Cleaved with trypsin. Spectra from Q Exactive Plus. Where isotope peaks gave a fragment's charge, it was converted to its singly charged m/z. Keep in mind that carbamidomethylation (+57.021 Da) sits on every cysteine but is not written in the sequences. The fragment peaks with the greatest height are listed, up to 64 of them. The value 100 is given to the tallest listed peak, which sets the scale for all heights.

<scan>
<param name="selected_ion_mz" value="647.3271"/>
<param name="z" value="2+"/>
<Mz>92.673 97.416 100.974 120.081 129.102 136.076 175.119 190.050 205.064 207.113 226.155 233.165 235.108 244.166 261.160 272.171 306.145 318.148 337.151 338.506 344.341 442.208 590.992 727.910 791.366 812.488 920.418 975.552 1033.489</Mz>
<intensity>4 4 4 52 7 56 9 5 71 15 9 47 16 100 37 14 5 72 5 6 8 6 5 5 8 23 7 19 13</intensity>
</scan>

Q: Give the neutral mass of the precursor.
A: 1292.640 Da, obtained as 2 × (m/z − 1.00728).

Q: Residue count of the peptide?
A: Residue count: 10.

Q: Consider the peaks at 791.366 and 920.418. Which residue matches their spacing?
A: The distance between the peaks is 129.052, which fits the residue mass of glutamate (E), 129.043.

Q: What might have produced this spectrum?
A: LFLENFEEPR, probability 99%

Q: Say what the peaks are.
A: 120.081: imm F | 175.119: y1 | 233.165: a2 | 261.160: b2 | 272.171: y2 | 791.366: y6 | 920.418: y7 | 1033.489: y8

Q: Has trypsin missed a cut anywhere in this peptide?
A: None.